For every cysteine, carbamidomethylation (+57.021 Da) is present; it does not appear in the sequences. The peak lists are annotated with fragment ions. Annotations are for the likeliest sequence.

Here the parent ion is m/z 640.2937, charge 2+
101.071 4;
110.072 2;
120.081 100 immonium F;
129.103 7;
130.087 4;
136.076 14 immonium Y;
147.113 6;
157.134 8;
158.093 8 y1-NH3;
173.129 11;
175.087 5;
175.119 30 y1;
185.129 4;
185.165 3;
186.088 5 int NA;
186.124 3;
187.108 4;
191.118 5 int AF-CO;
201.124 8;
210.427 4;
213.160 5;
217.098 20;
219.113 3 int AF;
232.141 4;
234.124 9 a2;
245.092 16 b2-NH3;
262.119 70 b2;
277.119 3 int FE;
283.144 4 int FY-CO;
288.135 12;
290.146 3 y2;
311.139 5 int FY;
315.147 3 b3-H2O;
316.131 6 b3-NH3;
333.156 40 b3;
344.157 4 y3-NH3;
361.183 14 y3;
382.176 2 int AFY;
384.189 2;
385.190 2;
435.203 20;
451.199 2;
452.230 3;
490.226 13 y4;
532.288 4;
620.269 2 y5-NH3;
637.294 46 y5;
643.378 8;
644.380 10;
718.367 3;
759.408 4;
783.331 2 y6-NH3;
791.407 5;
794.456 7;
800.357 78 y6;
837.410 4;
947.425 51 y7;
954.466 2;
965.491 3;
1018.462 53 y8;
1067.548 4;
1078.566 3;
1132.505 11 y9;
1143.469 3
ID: FNAFYFEADR (prob. 0.99)
Formula: C61H78N14O17 | Calculated mass: 1278.5669 Da | Share of listed intensity explained: 75% | Backbone bonds with an ion: 9 of 9 | Observed mass: 1278.573 Da

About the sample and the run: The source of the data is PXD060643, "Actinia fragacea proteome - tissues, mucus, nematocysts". Organism: Actinia fragacea. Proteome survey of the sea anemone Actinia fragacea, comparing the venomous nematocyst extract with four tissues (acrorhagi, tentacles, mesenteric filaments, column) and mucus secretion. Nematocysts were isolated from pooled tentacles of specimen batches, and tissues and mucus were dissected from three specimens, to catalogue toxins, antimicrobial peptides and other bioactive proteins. Sample details: extract: SDT buffer protein extract, trypsin digest. The proteins were cleaved with trypsin. Recorded with HCD fragmentation (instrument: Q Exactive HF).